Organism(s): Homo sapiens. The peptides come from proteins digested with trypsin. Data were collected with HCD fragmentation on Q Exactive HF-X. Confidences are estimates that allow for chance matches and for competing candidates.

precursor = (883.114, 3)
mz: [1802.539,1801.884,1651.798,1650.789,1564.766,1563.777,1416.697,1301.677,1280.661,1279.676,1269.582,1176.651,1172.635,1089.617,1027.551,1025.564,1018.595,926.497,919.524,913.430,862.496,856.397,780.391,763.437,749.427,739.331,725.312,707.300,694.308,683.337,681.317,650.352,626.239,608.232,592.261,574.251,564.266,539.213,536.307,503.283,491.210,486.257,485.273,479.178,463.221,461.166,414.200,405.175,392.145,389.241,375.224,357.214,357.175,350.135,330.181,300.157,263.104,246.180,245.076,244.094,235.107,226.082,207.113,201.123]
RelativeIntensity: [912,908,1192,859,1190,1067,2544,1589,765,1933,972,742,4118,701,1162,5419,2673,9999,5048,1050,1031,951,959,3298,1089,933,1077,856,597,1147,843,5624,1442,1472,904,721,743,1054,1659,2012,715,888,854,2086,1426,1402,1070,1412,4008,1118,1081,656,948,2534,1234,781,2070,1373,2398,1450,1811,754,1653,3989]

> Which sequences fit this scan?
AVENPTATEIQDVCSAVGLNVFLEK
P(correct): 95%

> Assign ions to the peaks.
300.157: b3
389.241: y3
414.200: b4
536.307: y4
683.337: b7
749.427: y6
862.496: y7
913.430: b9
919.524: y8
1018.595: y9
1089.617: y10
1176.651: y11
1269.582: b12
1279.676: y12

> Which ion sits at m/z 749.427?
m/z 749.427 is labelled y6, which refers to the last 6 residues (NVFLEK), charge 1+.

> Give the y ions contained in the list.
y3, y4, y6, y7, y8, y9, y10, y11 and y12.

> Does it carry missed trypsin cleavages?
None were missed.

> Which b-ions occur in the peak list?
b3, b4, b7, b9 and b12.